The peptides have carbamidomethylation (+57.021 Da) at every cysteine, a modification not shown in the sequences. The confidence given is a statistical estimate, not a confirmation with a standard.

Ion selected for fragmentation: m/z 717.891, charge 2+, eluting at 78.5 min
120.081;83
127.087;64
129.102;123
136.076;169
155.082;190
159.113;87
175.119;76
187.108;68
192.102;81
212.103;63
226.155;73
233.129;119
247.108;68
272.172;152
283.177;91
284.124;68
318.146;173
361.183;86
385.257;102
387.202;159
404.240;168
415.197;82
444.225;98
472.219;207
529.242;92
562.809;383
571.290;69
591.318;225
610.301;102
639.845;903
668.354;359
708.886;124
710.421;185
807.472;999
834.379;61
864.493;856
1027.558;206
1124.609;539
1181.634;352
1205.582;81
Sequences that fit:
1. VGPGPYGPPVELPR 99%
Formula: C67H103N17O18 | Intensity explained: 85% | Cleavages seen: 11 of 13 | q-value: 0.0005 | Species: Stylophora pistillata | Neutral mass: 1433.767 Da | Order taken from the database: P9-E11
Labelled peaks: 175.119 -> y(1)+, 272.172 -> y(2)+, 385.257 -> y(3)+, 710.421 -> y(6)+, 807.472 -> y(7)+, 404.240 -> y(7)++, 864.493 -> y(8)+, 1027.558 -> y(9)+, 1124.609 -> y(10)+, 562.809 -> y(10)++, 1181.634 -> y(11)+, 591.318 -> y(11)++, 639.845 -> y(12)++, 668.354 -> y(13)++, 571.290 -> b(6)+, 610.301 -> b(7)-H2O+, 129.102 -> a(2)+, 226.155 -> a(3)+, 708.886 -> precursor-H2O++, 127.087 -> internal-GP-CO, 155.082 -> internal-GP, 212.103 -> internal-GPG, 318.146 -> internal-GPY, 415.197 -> internal-PGPY, 472.219 -> internal-PGPYG, 136.076 -> Y immonium

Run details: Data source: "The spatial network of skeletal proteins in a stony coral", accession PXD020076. The biological source of the sample is Stylophora pistillata. Bleached skeletal powder cross-linked with BS3 (5 or 10 mM), decalcified in 0.5 M EDTA into soluble and insoluble fractions, SDS-PAGE stacked, in-gel trypsin digestion; C18 reversed-phase LC-MS/MS on Q Exactive HF, cross-link search. Conditions of this sample: material: skeleton (cleaned skeletal powder); treatment: BS3 cross-linking; extract: EDTA-soluble skeletal organic matrix. Protease: trypsin. Mass spectrometer used: Q Exactive HF.